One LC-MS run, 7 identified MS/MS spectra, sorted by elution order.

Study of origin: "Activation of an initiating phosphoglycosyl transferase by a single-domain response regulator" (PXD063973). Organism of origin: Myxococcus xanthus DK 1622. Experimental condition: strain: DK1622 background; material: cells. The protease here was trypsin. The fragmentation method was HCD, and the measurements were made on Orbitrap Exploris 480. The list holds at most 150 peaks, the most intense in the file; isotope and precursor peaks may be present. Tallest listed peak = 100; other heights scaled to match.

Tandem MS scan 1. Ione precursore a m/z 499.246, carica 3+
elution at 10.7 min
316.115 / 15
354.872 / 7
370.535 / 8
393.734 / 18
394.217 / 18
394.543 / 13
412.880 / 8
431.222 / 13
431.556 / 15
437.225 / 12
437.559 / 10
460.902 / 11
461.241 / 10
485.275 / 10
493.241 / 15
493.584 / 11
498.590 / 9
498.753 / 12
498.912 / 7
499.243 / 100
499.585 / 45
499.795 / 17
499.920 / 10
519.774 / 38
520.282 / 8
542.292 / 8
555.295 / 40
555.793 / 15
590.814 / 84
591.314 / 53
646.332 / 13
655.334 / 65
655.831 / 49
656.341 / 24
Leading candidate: DAEAAHDRAEALAR
Confidence in the match: probable
Calculated mass: 1494.7175 Da
Fragment matches: b3 = 316.115, y7(2+) = 393.734, y12(3+) = 437.225, y12(3+) iso1 = 437.559, y13(3+) = 460.902, y13(3+) iso1 = 461.241, precursor-18(3+) = 493.241, y9(2+) = 519.774, y5-17 = 542.292, y10(2+) = 555.295, y10(2+) iso1 = 555.793, y11(2+) = 590.814, y11(2+) iso1 = 591.314, y12-18(2+) = 646.332, y12(2+) = 655.334, y12(2+) iso1 = 655.831

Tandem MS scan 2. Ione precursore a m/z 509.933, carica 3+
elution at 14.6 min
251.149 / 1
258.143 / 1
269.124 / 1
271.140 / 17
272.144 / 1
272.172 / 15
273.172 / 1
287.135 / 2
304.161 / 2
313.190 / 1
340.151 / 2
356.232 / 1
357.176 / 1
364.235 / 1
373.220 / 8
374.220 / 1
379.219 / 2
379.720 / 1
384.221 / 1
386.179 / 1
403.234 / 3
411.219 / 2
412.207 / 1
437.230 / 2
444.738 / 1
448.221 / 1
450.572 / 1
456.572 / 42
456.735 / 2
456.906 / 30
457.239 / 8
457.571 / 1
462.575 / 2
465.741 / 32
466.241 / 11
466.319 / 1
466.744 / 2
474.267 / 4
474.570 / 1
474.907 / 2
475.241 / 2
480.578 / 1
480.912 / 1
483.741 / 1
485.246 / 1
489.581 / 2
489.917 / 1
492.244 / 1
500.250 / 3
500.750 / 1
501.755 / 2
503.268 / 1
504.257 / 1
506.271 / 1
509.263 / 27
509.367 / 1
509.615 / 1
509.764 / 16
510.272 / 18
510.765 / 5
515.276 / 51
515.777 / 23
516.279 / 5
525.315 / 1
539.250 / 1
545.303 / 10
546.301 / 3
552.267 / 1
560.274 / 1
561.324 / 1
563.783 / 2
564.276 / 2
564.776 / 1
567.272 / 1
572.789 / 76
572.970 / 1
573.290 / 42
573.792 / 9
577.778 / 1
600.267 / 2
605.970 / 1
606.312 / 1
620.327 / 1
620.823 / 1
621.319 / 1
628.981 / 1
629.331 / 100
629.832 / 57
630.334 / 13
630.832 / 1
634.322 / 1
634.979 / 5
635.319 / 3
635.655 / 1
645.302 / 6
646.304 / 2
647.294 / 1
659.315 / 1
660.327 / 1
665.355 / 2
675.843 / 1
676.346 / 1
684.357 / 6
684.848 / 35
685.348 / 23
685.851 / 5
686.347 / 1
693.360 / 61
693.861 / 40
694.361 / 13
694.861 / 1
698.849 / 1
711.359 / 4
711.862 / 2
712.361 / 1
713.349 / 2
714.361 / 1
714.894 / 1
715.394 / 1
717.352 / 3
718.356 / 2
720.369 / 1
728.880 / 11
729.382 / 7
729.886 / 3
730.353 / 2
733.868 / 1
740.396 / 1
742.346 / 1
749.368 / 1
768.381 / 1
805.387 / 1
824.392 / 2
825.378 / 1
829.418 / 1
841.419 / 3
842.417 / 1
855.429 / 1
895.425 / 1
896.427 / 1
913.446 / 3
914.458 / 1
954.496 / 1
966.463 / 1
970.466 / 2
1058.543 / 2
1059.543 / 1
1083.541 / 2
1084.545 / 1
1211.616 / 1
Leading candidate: AAQLDVGRGDAAVER
Confidence in the match: secure
Calculated mass: 1526.7801 Da
Fragment matches: b3 = 271.140, b3 iso1 = 272.144, y2-17 = 287.135, y2 = 304.161, internal AQL = 313.190, a4 = 356.232, internal QLD = 357.176, b4 = 384.221, internal GRGD = 386.179, y3 = 403.234, y8(2+) = 437.230, y9-18(2+) = 456.735, y13(3+) = 462.575, y9(2+) = 465.741, y9(2+) iso1 = 466.241, y9(2+) iso2 = 466.744, y4 = 474.267, b10(2+) = 492.244, precursor-17(3+) = 504.257, y10-18(2+) = 506.271, y10(2+) = 515.276, y10(2+) iso1 = 515.777, y10(2+) iso2 = 516.279, y5 = 545.303, y11-18(2+) = 563.783, y11-17(2+) = 564.276, y11-17(2+) iso1 = 564.776, y11(2+) = 572.789, y11(2+) iso1 = 573.290, y11(2+) iso2 = 573.792, y12-18(2+) = 620.327, y12-18(2+) iso1 = 620.823, y12-18(2+) iso2 = 621.319, y12(2+) = 629.331, y12(2+) iso1 = 629.832, y12(2+) iso2 = 630.334, y12(2+) iso3 = 630.832, y6 = 660.327, y13-18(2+) = 684.357, y13-17(2+) = 684.848, y13-17(2+) iso1 = 685.348, y13-17(2+) iso2 = 685.851, y13(2+) = 693.360, y13(2+) iso1 = 693.861, y13(2+) iso2 = 694.361, y13(2+) iso3 = 694.861, y7 = 717.352, y7 iso1 = 718.356, y14-17(2+) = 720.369, y14(2+) = 728.880, y14(2+) iso1 = 729.382, y14(2+) iso2 = 729.886, y9-17 = 913.446, b10-17 = 966.463

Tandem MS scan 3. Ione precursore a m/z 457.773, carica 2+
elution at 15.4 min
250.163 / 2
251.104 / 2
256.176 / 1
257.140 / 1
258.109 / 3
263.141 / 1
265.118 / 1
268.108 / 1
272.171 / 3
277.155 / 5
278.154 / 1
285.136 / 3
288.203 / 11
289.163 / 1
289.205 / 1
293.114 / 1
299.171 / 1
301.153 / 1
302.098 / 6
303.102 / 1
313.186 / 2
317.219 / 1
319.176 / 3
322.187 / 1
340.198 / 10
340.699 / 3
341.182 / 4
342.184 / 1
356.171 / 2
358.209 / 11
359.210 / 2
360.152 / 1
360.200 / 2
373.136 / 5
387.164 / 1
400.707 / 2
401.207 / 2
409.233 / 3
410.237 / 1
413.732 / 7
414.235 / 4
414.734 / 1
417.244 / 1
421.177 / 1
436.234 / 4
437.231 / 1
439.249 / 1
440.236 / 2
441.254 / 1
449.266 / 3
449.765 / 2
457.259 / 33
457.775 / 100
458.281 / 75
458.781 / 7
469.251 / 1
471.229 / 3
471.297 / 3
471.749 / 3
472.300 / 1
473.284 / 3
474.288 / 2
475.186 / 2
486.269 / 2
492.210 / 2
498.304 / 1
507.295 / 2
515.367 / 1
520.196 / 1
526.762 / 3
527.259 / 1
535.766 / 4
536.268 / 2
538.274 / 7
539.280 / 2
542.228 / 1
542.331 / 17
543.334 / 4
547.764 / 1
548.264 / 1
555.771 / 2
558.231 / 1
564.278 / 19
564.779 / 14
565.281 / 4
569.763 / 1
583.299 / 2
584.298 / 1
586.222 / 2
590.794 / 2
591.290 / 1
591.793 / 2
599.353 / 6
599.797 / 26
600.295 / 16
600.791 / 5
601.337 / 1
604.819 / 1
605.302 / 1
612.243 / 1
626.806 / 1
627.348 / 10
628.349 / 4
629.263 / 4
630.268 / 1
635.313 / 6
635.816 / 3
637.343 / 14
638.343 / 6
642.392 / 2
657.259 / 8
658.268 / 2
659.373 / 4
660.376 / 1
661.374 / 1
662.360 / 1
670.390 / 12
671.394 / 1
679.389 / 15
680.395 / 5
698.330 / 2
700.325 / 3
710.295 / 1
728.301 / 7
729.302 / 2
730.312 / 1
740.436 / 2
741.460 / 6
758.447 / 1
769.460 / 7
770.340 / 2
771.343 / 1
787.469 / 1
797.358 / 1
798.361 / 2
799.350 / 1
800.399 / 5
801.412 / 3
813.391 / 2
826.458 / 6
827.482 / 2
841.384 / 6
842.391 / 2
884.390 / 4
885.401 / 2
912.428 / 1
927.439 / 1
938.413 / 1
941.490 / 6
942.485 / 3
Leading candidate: VRLEELR
Confidence in the match: probable
Calculated mass: 913.5345 Da
Fragment matches: b2 = 256.176, y2 = 288.203, y2 iso1 = 289.205, y3 = 417.244, precursor-17(2+) = 449.266, precursor-17(2+) iso1 = 449.765, precursor(2+) = 457.775, precursor(2+) iso1 = 458.281, precursor(2+) iso2 = 458.781, b4 = 498.304, a5 = 599.353, b5 = 627.348, b5 iso1 = 628.349, y5 = 659.373, y5 iso1 = 660.376, y5 iso2 = 661.374, b6 = 740.436
Likely interfering peptide: TAAGEDFHAINPK (3+), giving b4 = 301.153, y3 = 358.209, y4 = 471.297, y5 = 542.331, y6 = 679.389, y7 = 826.458, y8 = 941.490

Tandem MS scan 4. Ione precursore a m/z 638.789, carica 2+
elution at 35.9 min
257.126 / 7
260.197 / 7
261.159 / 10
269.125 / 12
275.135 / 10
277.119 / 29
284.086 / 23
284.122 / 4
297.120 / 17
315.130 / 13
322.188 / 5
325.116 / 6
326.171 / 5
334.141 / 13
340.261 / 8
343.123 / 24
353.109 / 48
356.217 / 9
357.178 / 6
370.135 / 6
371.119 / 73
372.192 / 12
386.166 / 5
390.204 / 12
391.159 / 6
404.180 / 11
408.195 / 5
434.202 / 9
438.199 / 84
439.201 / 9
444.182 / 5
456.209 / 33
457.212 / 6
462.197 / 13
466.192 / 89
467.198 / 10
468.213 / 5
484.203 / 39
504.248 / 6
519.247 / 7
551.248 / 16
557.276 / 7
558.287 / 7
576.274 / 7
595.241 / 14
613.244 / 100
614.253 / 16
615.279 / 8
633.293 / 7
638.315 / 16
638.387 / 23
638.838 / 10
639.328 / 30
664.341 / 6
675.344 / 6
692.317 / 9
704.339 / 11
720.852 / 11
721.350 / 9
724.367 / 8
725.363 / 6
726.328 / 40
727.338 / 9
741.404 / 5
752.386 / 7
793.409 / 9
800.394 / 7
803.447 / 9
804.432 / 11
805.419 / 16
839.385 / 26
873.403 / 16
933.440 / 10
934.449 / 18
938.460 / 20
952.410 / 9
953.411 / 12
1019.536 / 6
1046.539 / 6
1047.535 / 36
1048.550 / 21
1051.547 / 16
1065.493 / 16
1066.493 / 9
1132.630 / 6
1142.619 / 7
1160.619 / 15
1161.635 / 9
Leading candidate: [Gln->pyro-Glu]-QGDSIELFEGGAA
Confidence in the match: secure
Calculated mass: 1275.5619 Da
Fragment matches: y4-18 = 257.126, internal LF = 261.159, y4 = 275.135, internal FE = 277.119, b3 = 284.086, internal EGGA = 315.130, internal FEG = 334.141, a4 = 343.123, b4-18 = 353.109, internal IEL = 356.217, b4 = 371.119, internal ELF-18 = 372.192, y5-18 = 386.166, internal ELF = 390.204, internal FEGG = 391.159, y5 = 404.180, a5 = 456.209, a5 iso1 = 457.212, b5-18 = 466.192, b5-18 iso1 = 467.198, b5 = 484.203, internal ELFE = 519.247, y6 = 551.248, b6-18 = 595.241, b6 = 613.244, b6 iso1 = 614.253, y7 = 664.341, b7 = 726.328, b7 iso1 = 727.338, b8 = 873.403

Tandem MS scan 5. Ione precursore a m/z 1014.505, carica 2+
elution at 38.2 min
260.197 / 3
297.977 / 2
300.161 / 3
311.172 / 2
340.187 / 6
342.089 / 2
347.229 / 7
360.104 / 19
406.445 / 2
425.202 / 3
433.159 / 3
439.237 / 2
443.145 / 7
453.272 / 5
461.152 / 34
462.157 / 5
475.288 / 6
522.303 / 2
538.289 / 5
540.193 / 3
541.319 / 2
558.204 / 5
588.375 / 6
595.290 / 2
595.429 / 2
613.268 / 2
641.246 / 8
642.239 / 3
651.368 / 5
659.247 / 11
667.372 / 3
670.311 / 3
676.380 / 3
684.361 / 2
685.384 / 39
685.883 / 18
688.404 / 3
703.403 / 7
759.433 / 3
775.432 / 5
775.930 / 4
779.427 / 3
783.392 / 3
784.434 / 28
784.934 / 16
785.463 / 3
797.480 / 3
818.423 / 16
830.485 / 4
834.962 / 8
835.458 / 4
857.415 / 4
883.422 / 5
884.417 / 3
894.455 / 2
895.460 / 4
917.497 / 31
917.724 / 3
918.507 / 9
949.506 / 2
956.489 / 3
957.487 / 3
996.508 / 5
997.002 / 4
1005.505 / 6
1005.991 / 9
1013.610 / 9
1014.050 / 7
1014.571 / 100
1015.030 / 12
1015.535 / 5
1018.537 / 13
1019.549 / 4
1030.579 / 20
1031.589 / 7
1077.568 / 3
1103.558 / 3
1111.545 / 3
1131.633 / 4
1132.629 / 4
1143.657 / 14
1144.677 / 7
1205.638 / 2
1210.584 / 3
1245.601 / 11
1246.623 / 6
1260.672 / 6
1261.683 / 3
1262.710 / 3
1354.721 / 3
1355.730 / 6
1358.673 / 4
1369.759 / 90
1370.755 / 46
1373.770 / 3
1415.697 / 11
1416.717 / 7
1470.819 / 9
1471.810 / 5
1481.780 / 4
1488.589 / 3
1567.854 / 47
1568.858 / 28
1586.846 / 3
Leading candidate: DEDTPTPELIVDDIQSLK
Confidence in the match: secure
Calculated mass: 2026.9946 Da
Fragment matches: y2 = 260.197, internal PEL = 340.187, b3-18 = 342.089, y3 = 347.229, b3 = 360.104, internal PTPE = 425.202, a4 = 433.159, b4-18 = 443.145, internal PELI = 453.272, b4 = 461.152, b4 iso1 = 462.157, y4 = 475.288, internal PTPEL = 538.289, b5-18 = 540.193, b5 = 558.204, y5 = 588.375, b6-18 = 641.246, internal PTPELI = 651.368, b6 = 659.247, y12-18(2+) = 676.380, y12(2+) = 685.384, y12(2+) iso1 = 685.883, y6 = 703.403, y14-18(2+) = 775.432, y14-18(2+) iso1 = 775.930, y14(2+) = 784.434, y14(2+) iso1 = 784.934, y7 = 818.423, y15(2+) = 834.962, y15(2+) iso1 = 835.458, y8 = 917.497, y8 iso1 = 918.507, precursor-18(2+) = 1005.505, precursor-17(2+) = 1005.991, y9 = 1030.579, y9 iso1 = 1031.589, y10 = 1143.657, b11 = 1210.584, y12 = 1369.759, y12 iso1 = 1370.755, y13 = 1470.819, y14 = 1567.854, y14 iso1 = 1568.858

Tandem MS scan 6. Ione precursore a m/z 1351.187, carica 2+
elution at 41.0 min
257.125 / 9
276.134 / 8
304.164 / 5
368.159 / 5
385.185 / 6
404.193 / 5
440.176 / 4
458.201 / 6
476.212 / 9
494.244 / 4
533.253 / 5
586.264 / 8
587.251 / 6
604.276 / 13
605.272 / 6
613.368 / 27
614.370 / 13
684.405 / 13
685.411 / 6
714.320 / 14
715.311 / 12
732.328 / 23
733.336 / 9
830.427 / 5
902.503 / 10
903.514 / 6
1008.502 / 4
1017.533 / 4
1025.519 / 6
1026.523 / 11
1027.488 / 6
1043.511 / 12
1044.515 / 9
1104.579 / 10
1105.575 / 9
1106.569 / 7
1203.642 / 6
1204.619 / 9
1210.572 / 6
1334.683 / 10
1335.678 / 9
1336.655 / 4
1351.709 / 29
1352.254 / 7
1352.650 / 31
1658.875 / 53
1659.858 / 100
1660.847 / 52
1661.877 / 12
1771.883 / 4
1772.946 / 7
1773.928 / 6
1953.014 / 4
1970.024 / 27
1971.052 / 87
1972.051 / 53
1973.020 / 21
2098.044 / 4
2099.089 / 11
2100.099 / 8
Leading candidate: EAFQQQPTLPNLMVSDAFAPVLER
Confidence in the match: secure
Calculated mass: 2700.3581 Da
Fragment matches: internal QQ = 257.125, internal FQ = 276.134, y2 = 304.164, internal QQQ = 385.185, internal FQQ = 404.193, b4-18 = 458.201, b4 = 476.212, b5-18 = 586.264, b5-17 = 587.251, b5 = 604.276, y5 = 613.368, y5 iso1 = 614.370, y6 = 684.405, y6 iso1 = 685.411, b6-18 = 714.320, b6-17 = 715.311, b6 = 732.328, b6 iso1 = 733.336, y8 = 902.503, y8 iso1 = 903.514, y9 = 1017.533, b9-18 = 1025.519, b9 = 1043.511, b9 iso1 = 1044.515, y10 = 1104.579, y10 iso1 = 1105.575, y10 iso2 = 1106.569, y11 = 1203.642, y12 = 1334.683, y12 iso1 = 1335.678, y15 = 1658.875, y18-17 = 1953.014, y18 = 1970.024

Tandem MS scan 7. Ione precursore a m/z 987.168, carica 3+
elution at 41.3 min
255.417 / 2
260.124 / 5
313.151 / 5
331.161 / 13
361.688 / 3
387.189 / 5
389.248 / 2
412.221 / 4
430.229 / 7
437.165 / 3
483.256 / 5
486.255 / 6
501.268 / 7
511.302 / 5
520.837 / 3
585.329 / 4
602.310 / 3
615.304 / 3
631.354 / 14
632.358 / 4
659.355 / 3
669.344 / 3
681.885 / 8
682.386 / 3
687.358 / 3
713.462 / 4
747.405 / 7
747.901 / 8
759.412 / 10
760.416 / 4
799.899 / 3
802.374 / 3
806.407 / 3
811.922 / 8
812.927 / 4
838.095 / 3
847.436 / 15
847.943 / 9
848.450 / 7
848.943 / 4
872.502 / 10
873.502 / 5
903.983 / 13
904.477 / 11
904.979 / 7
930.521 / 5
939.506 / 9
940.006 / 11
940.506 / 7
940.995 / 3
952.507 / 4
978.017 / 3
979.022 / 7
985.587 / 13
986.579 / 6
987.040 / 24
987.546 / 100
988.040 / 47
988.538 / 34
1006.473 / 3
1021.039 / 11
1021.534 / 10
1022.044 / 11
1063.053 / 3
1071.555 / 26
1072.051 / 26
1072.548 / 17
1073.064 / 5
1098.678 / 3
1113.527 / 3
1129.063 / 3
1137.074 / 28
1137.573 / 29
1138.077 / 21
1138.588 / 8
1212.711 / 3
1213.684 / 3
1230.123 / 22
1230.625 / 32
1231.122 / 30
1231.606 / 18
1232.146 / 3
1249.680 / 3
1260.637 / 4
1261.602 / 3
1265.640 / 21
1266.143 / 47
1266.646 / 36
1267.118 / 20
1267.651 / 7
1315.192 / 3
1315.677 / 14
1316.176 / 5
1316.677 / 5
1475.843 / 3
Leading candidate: STAAVAWMTYALAEMPGTLTRPEAPAPR
Confidence in the match: secure
Calculated mass: 2958.4732 Da
Fragment matches: b3 = 260.124, b4-18 = 313.151, b4 = 331.161, b5-18 = 412.221, b5 = 430.229, b6-18 = 483.256, b6 = 501.268, y5 = 511.302, a7 = 659.355, b7-18 = 669.344, y13(2+) = 681.885, y13(2+) iso1 = 682.386, b7 = 687.358, y14(2+) = 747.405, y14(2+) iso1 = 747.901, y15(2+) = 811.922, y16(2+) = 847.436, y16(2+) iso1 = 847.943, y16(2+) iso2 = 848.450, y17(2+) = 903.983, y17(2+) iso1 = 904.477, y17(2+) iso2 = 904.979, y18(2+) = 939.506, y18(2+) iso1 = 940.006, y18(2+) iso2 = 940.506, y19(2+) = 1021.039, y19(2+) iso1 = 1021.534, y19(2+) iso2 = 1022.044, y20-17(2+) = 1063.053, y20(2+) = 1071.555, y20(2+) iso1 = 1072.051, y20(2+) iso2 = 1072.548, y21(2+) = 1137.074, y21(2+) iso1 = 1137.573, y21(2+) iso2 = 1138.077, y21(2+) iso3 = 1138.588, y22(2+) = 1230.123, y22(2+) iso1 = 1230.625, y22(2+) iso2 = 1231.122, b24(2+) = 1260.637, y23(2+) = 1265.640, y23(2+) iso1 = 1266.143, y23(2+) iso2 = 1266.646, y24(2+) = 1315.192
Likely interfering peptide: VSDALVEYETLDAEDVNILLQGGQLTR (3+), giving b5 = 486.255, b6 = 585.329, y6 = 631.354, y7 = 759.412, y8 = 872.502, y9 = 985.587, b9 = 1006.473, y11 = 1212.711